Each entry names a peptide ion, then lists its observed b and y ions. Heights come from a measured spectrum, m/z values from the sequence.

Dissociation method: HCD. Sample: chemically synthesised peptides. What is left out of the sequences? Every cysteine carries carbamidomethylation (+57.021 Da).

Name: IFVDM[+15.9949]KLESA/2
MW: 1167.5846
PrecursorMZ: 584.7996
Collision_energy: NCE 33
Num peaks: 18
177.087 34 y2
261.160 100 b2
306.130 2 y3
360.228 4 b3
405.189 2 y7++
419.214 2 y4
454.723 6 y8++
475.255 2 b4
528.258 6 y9++
547.309 16 y5
622.291 2 b5
694.344 18 y6
750.385 8 b6
809.371 36 y7
863.470 3 b7
908.439 39 y8
992.512 6 b8
1055.508 10 y9

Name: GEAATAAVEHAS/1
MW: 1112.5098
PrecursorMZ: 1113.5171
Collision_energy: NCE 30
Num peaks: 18
187.071 4 b2
258.108 14 b3
314.146 98 y3
329.146 13 b4
430.193 15 b5
443.188 65 y4
501.230 27 b6
542.257 44 y5
572.267 45 b7
613.294 39 y6
671.336 34 b8
684.331 25 y7
785.379 16 y8
800.378 29 b9
856.416 11 y9
927.453 13 y10
937.437 89 b10
1008.474 100 b11

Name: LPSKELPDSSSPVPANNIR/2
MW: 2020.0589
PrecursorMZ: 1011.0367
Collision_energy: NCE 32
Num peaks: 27
175.119 5 y1
211.144 6 b2
288.203 1 y2
298.176 4 b3
402.246 2 y3
426.271 11 b4
516.289 2 y4
555.314 37 b5
587.326 1 y5
668.398 43 b6
677.341 1 y13++
684.379 33 y6
733.884 2 y14++
765.451 1 b7
862.452 6 y16++
880.500 20 y8
905.968 2 y17++
954.495 9 y18++
967.532 11 y9
1054.564 8 y10
1141.596 28 y11
1256.623 6 y12
1337.695 11 b13
1353.676 100 y13
1466.760 18 y14
1595.802 12 y15
1810.929 4 y17

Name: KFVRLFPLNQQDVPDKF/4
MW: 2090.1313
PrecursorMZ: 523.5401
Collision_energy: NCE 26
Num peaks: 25
166.086 15 y1
253.634 19 y4++
294.181 8 y2
303.168 2 y5++
334.548 1 b8+++
372.562 6 b9+++
396.250 13 b6++
415.249 17 b10+++
424.711 2 y7++
444.776 15 b7++
457.935 5 b11+++
488.740 2 y8++
496.277 14 b12+++
501.318 33 b8++
506.261 100 y4
558.340 38 b9++
605.329 16 y5
622.369 31 b10++
686.398 7 b11++
720.356 32 y6
743.912 64 b12++
791.493 5 b6
793.446 9 b13++
848.415 6 y7
1001.629 2 b8

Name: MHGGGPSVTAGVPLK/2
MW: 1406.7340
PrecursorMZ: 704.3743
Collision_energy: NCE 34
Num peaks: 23
147.113 27 y1
260.197 14 y2
269.107 100 b2
326.128 16 b3
357.250 96 y3
383.150 4 b4
440.171 9 b5
456.318 4 y4
476.719 3 b11++
513.340 8 y5
584.377 6 y6
624.256 3 b7
638.854 25 y14++
685.424 10 y7
723.324 9 b8
824.372 3 b9
895.409 3 b10
952.431 19 b11
968.578 7 y10
1025.599 4 y11
1051.499 20 b12
1082.620 8 y12
1139.642 38 y13

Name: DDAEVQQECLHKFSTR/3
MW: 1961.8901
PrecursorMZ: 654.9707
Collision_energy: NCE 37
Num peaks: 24
175.119 29 y1
231.061 100 b2
276.167 7 y2
302.098 56 b3
319.685 1 y5++
363.199 26 y3
388.214 17 y6++
431.141 26 b4
444.756 2 y7++
510.267 55 y4
524.771 16 y8++
530.209 1 b5
589.293 12 y9++
638.362 53 y5
653.322 12 y10++
717.351 8 y11++
766.886 17 y12++
775.421 46 y6
831.407 3 y13++
866.925 2 y14++
888.505 15 y7
1048.536 20 y8
1177.578 15 y9
1305.637 8 y10